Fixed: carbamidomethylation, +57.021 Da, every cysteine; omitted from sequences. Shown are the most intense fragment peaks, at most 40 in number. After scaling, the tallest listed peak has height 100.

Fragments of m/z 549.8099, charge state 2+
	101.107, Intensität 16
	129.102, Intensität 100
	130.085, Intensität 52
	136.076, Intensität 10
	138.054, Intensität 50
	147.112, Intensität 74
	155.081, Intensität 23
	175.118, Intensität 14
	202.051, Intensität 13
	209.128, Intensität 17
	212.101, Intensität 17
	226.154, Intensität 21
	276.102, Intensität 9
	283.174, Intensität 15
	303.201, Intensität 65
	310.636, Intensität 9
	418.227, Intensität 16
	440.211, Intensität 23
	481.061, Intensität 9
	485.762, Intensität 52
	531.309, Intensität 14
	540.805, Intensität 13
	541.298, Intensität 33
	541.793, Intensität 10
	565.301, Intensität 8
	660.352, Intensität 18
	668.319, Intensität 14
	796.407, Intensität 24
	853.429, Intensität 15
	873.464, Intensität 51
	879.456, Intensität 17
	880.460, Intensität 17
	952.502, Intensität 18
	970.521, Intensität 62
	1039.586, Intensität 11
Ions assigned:
m/z 147.112: y1 +K
m/z 303.201: y3 +GV
m/z 418.227: y4 +D
m/z 531.309: y5 +I
m/z 660.352: y6 +E
m/z 873.464: y9 +GGV
m/z 970.521: y10 +P
m/z 485.762: y10++
m/z 226.154: b2 +KP
m/z 283.174: b3 +G
m/z 796.407: b8
m/z 853.429: b9 +G
m/z 952.502: b10 +V
m/z 129.102: y1-H2O
m/z 130.085: y1-NH3
m/z 209.128: b2-NH3
m/z 101.107: a1
m/z 540.805: precursor-H2O++
m/z 541.298: precursor-NH3++
m/z 155.081: internal-PG
m/z 212.101: internal-PGG
m/z 440.211: internal-PGGVE
Likeliest peptide: KPGGVEIDGVK
Est. probability: 0.99
Formula: C48H83N13O16; Calculated monoisotopic mass: 1097.6081 Da; Explained intensity: 79%; Bonds covered: 9 of 10; Observed mass: 1097.605 Da; Order not fixed by the main ion series: G4-V5

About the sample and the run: Digestion of the proteins employed trypsin. How were the spectra acquired? On Q Exactive, using HCD.